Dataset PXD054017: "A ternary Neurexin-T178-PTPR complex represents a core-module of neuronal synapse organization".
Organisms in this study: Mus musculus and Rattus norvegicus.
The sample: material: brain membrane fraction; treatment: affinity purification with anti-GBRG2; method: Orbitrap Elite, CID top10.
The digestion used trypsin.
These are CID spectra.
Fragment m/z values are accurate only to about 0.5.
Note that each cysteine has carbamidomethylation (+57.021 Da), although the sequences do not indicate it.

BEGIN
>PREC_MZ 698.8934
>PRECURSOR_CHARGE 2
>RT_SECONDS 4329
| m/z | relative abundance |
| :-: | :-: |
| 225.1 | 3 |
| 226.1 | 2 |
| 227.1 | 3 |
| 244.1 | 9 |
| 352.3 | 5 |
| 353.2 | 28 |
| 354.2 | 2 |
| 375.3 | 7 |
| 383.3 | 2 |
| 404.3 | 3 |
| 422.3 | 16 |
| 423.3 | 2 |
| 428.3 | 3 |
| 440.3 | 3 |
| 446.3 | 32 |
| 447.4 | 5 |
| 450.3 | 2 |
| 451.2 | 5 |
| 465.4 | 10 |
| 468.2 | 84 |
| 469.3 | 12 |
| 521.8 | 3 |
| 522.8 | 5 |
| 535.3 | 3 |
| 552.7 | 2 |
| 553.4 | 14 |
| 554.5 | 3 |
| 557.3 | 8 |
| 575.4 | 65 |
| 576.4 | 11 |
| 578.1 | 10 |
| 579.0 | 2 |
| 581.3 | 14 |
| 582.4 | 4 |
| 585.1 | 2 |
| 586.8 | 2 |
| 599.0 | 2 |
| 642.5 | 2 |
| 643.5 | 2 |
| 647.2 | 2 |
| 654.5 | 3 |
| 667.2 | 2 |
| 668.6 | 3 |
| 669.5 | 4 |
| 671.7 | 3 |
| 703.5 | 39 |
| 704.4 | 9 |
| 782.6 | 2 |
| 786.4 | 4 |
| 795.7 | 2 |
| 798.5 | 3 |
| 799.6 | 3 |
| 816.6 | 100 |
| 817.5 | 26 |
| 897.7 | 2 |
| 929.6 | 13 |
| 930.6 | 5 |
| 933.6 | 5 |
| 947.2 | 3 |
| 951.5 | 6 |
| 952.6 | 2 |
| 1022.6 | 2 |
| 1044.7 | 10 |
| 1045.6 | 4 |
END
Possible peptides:
- [Gln->pyro-Glu]-QLQDILKEASLR (99%)
Modifications: cyclisation to pyroglutamate on the N-terminus; Molecular formula: C61H105N17O20; Calculated monoisotopic mass: 1395.7722 Da; Share of listed intensity explained: 85%; Bond coverage: 8 of 11; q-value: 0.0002; Measured neutral mass: 1395.772 Da
Identified fragments: 375.3 -> y3, 446.3 -> y4, 575.4 -> y5, 703.5 -> y6, 816.6 -> y7, 929.6 -> y8, 465.4 -> y8 2+, 1044.7 -> y9, 522.8 -> y9 2+, 225.1 -> b2, 353.2 -> b3, 468.2 -> b4, 581.3 -> b5, 951.5 -> b8, 1022.6 -> b9, 428.3 -> y4-H2O, 557.3 -> y5-H2O, 798.5 -> y7-H2O, 578.1 -> y10-H2O 2+, 450.3 -> b4-H2O, 451.2 -> b4-NH3, 933.6 -> b8-H2O, 440.3 -> a4, 553.4 -> a5, 354.2 -> b3 13C, 447.4 -> y4 13C, 469.3 -> b4 13C, 576.4 -> y5 13C, 582.4 -> b5 13C, 704.4 -> y6 13C, 817.5 -> y7 13C, 930.6 -> y8 13C, 952.6 -> b8 13C, 1045.6 -> y9 13C